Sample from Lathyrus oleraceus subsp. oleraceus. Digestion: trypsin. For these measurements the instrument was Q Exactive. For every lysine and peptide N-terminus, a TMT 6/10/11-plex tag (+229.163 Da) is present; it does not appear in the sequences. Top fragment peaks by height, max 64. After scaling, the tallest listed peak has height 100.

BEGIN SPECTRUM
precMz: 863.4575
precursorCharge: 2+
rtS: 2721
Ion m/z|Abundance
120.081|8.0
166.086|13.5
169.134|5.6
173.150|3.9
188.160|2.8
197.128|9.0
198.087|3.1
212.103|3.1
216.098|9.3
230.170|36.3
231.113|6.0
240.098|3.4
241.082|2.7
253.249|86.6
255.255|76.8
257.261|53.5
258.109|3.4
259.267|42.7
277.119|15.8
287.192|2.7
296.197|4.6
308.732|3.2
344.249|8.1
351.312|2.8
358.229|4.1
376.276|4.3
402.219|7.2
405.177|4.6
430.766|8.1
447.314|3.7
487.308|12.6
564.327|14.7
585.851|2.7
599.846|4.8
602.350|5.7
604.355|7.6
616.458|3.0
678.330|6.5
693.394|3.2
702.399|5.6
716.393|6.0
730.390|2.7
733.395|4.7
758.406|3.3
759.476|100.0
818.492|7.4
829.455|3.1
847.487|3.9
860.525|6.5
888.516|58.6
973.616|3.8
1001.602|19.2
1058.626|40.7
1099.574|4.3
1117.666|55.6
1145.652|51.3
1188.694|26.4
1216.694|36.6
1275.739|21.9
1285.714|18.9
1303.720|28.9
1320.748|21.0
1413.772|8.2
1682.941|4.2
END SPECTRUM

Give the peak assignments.
166.086 y1 +F
287.192 b1 +G
759.476 b3 +KD
888.516 b4 +E
1001.602 b5 +I
1058.626 b6 +G
1145.652 b7 +S
1216.694 b8 +A
1303.720 b9 +S
716.393 b10++ +Q
277.119 y2-H2O
405.177 y3-H2O
564.327 b7-H2O++
599.846 b8-H2O++
1285.714 b9-H2O
1413.772 b10-H2O
616.458 a2
860.525 a4
1117.666 a7
1188.694 a8
198.087 int. SQ-H2O
216.098 int. SQ
240.098 int. QE-H2O
258.109 int. QE
120.081 imm F
230.170 intact tag

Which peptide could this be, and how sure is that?
GKDEIGSASQEF (very strong)

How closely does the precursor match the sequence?
By calculation the m/z is 863.4566, which means an error of +1.0 ppm.

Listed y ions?
y1.